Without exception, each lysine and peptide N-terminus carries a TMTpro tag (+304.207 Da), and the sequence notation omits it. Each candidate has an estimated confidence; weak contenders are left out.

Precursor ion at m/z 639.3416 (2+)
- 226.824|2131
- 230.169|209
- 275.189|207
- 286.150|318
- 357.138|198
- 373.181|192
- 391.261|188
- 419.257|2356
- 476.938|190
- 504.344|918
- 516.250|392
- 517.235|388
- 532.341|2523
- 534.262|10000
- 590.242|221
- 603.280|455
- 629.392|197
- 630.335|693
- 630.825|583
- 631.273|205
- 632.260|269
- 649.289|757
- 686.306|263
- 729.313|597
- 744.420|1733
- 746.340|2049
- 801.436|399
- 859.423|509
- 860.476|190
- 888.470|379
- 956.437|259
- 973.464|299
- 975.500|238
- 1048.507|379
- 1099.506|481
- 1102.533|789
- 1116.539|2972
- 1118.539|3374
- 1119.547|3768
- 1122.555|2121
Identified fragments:
534.262  y5
649.289  y6 +D
746.340  y7 +P
859.423  y8 +L
419.257  b1 +N
532.341  b2 +L
629.392  b3 +P
744.420  b4 +D
801.436  b5 +G
888.470  b6 +S
975.500  b7 +S
286.150  y2-NH3
373.181  y3-NH3
516.250  y5-H2O
517.235  y5-NH3
631.273  y6-H2O
632.260  y6-NH3
729.313  y7-NH3
391.261  a1
504.344  a2
860.476  a6
630.335  precursor-H2O++
630.825  precursor-NH3++
357.138  int. PDGS
Peptide candidates:
  NLPDGSSQR	99%
Modified residues: only the fixed ones | Calculated mass: 1276.6696 Da | Precursor error: -0.8 ppm | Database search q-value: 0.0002 | Protein: Similar to cell wall-associated protein wapA (Bd0109, Q6MRH5) | Position in protein: 179-187 | Measured neutral mass: 1276.669 Da

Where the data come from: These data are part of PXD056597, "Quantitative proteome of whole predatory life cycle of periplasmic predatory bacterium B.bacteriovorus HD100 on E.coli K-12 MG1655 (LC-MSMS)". The biological source of the sample is Bdellovibrio bacteriovorus HD100. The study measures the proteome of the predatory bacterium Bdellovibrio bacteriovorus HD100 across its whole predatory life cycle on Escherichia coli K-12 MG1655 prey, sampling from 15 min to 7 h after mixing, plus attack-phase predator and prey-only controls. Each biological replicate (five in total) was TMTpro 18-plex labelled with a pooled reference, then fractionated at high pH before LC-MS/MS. Recorded for this sample: strain: HD100 and K-12 MG1655; material: cell pellet; genotype: wild type; medium: Ca/HEPES buffer. Cleavage enzyme: trypsin. Measurements were performed with Orbitrap Fusion Lumos as the instrument.